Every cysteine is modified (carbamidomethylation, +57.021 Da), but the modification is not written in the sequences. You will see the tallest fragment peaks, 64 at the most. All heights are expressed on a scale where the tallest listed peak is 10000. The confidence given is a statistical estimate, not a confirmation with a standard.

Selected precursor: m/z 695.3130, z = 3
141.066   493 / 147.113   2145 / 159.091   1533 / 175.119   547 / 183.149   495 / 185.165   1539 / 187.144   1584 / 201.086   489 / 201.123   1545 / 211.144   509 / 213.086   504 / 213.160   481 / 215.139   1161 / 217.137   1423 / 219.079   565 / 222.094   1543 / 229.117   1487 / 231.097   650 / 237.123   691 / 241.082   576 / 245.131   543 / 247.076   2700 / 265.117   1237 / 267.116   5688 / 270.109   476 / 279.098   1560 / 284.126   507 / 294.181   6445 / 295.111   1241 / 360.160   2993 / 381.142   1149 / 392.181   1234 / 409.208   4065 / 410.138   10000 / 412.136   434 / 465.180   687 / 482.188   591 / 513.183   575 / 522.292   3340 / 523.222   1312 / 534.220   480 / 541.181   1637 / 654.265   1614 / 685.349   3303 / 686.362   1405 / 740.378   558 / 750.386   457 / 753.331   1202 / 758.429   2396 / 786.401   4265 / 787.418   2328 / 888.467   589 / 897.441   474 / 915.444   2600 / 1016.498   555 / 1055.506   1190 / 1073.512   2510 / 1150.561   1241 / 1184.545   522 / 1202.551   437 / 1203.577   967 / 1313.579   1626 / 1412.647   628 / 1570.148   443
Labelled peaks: 147.113: y1, 294.181: y2, 409.208: y3, 522.292: y4, 685.349: y5, 786.401: y6, 915.444: y7, 1016.498: y8, 1073.512: y9, 1202.551: y10, 295.111: b2, 410.138: b3, 541.181: b4, 654.265: b5, 753.331: b6, 392.181: y3-NH3, 897.441: y7-H2O, 1055.506: y9-H2O, 1184.545: y10-H2O, 1313.579: y11-H2O, 1412.647: y12-H2O, 267.116: a2, 513.183: a4, 185.165: int. IV-CO, 201.123: int. VE-CO, 213.086: int. TE-H2O, 213.160: int. IV, 217.137: int. MI-CO, 219.079: int. DM-CO, 229.117: int. VE, 231.097: int. TE, 237.123: int. TY-CO, 245.131: int. MI, 247.076: int. DM, 265.117: int. TY, 279.098: int. YD, 360.160: int. DMI, 523.222: int. YDMI
Call: MYDMIVEEGTETYLDFK
Confidence: about even, 50%
Could also be: MYDMIVEEGTETYIDFK [about even, 50%]
I/L variants: identical fragment masses.

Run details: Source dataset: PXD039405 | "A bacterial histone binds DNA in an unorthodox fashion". The peptides result from digestion with trypsin. The technique used to fragment the peptides was HCD.